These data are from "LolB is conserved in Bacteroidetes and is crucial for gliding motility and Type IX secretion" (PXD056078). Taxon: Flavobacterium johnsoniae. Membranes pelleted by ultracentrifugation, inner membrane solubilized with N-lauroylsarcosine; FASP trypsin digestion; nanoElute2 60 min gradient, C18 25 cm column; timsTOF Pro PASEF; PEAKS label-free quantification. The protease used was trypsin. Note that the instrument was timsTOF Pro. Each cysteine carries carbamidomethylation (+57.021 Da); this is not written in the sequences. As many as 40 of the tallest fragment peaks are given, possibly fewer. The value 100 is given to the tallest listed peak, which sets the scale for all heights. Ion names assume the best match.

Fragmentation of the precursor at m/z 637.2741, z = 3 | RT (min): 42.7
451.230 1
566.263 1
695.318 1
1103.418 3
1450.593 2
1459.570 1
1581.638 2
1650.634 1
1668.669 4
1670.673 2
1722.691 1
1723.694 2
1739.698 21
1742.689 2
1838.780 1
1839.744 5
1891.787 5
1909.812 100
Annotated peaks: 451.230 (y3 +FER), 566.263 (y4 +D), 1450.593 (y12), 1581.638 (y13 +M), 1668.669 (y14 +S), 1739.698 (y15 +A), 1838.780 (y16 +V), 1103.418 (b11), 1459.570 (b14 +LQD), 1650.634 (y14-H2O), 1722.691 (y15-NH3), 1909.812 (parent), 1723.694 (y15-NH3 M+1)
Putative peptide: AVASMFGESANLQDFER with a calcium ion in place of two protons (+37.947 Da) (unlocalised) (prob. 0.90)
From protein: DUF3300 domain-containing protein (SAMN05444388_102334, A0A1M5J0N9)
Residues: 41-57
Taxon: Flavobacterium johnsoniae
Precursor neutral mass: 1908.800 Da